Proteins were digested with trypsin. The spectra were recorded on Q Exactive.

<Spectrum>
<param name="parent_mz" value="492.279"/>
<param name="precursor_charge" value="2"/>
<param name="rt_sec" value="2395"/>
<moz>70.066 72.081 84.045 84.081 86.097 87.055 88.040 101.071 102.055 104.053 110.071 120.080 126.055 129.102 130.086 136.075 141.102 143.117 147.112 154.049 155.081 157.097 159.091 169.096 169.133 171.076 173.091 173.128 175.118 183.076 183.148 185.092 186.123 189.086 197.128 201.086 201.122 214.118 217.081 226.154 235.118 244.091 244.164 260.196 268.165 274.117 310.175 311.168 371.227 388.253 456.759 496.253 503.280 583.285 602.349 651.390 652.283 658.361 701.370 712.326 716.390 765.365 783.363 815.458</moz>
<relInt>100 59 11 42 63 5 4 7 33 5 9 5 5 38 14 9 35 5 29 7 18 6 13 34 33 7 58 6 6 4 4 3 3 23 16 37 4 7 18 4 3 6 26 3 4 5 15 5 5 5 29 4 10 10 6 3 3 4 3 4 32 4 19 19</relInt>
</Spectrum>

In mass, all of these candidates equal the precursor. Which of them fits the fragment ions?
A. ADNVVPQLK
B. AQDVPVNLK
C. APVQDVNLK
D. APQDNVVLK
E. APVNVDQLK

E, sequence APVNVDQLK. Matched ions (b and y): 4 for A, 3 for B, 7 for C, 5 for D and 10 for E.

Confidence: confident
Annotated peaks: 147.112 = y1, 260.196 = y2, 388.253 = y3, 503.280 = y4, 602.349 = y5, 716.390 = y6, 815.458 = y7, 456.759 = y8(2+), 169.096 = b2, 268.165 = b3, 129.102 = y1-H2O, 130.086 = y1-NH3, 371.227 = y3-NH3, 141.102 = a2, 169.133 = int PV-CO, 186.123 = int VN-CO, 197.128 = int PV, 214.118 = int VN, 244.091 = int DQ, 311.168 = int PVN, 70.066 = P immonium, 72.081 = V immonium, 84.045 = Q-NH3 immonium, 84.081 = K-NH3 immonium, 86.097 = L/I immonium, 87.055 = N immonium, 88.040 = D immonium, 101.071 = Q immonium